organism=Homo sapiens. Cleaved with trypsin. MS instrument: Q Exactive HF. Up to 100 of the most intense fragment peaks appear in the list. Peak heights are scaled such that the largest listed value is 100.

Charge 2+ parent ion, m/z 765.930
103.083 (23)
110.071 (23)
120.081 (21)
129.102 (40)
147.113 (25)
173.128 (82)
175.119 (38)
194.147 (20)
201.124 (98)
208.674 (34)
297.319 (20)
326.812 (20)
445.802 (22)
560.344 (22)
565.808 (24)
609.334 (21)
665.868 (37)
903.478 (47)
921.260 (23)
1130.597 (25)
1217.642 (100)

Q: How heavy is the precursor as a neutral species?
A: It comes to 1529.845 Da, via (m/z − 1.00728) × 2.

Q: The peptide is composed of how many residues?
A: Length: 13 residues.

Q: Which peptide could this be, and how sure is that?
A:
1. SLLSNLDEVKKER (very strong, 99%)

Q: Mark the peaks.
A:
175.119	y1
560.344	y4
903.478	y7
1130.597	y9
565.808	y9(2+)
1217.642	y10
609.334	y10(2+)
665.868	y11(2+)
201.124	b2
173.128	a2